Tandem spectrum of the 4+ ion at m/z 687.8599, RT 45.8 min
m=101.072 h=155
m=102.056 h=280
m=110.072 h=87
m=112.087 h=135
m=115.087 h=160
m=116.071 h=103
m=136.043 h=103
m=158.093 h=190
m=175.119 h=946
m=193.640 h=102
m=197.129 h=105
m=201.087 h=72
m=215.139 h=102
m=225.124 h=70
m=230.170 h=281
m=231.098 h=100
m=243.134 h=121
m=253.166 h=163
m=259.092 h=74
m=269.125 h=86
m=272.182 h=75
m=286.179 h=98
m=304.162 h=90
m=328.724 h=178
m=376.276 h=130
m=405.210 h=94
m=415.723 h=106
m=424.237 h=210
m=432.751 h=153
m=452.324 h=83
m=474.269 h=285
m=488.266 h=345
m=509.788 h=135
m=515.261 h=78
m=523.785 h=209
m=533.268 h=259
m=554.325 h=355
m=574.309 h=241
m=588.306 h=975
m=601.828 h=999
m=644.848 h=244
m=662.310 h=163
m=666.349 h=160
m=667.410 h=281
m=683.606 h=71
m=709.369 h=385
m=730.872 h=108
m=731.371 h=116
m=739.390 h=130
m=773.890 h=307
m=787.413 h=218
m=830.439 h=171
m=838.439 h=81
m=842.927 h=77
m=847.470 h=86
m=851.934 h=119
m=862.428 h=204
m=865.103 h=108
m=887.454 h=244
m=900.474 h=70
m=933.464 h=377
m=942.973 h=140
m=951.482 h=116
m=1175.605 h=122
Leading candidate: [+229.1629]-RANLM[+31.9898]QAEIEELRASLEQTER (prob. 90%)
Mods: a TMT 6/10/11-plex tag on the N-terminus and dioxidation on M5
Formula: C110[13C]4H195N34[15N]O41S
Calculated mass: 2747.4075 Da
Precursor error: +1.1 ppm
Bond coverage: 17 of 20
Protein's organism: Mus musculus
Observed mass: 2747.410 Da
Assigned peaks: 601.828: y(10)^2; 588.306: b(8)^2; 175.119: y(1); 709.369: b(10)^2; 933.464: y(8); 554.325: b(3)-NH3; 488.266: b(6)^2; 773.890: b(11)^2; 230.170: whole tag; 667.410: b(4)-NH3; 102.056: immonium E; 533.268: y(4); 644.848: b(9)^2; 887.454: y(15)^2; 787.413: y(13)^2; 424.237: b(5)^2; 523.785: b(7)^2; 862.428: y(7); 158.093: y(1)-NH3; 830.439: b(12)^2; 662.310: y(5); 666.349: y(11)^2; 101.072: immonium Q; 942.973: y(16)-NH3^2; 112.087: immonium R-NH3; 739.390: b(17)^3; 1175.605: b(8); 243.134: internal EI; 851.934: y(14)^2; 951.482: y(16)^2; 731.371: y(12)^2 M+1; 730.872: y(12)^2; 415.723: b(5)-NH3^2; 215.139: internal EI-CO; 193.640: b(1)^2; 231.098: internal TE; 286.179: b(3)^2; 405.210: y(3); 304.162: y(2); 847.470: b(5); 515.261: y(4)-H2O; 842.927: y(14)-H2O^2; 259.092: internal EE; 201.087: internal AE; 683.606: prec-NH3^4; 225.124: internal EI-H2O

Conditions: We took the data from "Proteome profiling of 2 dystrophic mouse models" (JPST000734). Taxonomy: Mus musculus. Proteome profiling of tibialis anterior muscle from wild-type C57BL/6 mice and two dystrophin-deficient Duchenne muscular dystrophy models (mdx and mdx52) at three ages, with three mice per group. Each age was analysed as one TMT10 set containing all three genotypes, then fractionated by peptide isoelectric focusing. For digestion, trypsin was used. How were the spectra acquired? On Q Exactive, using HCD.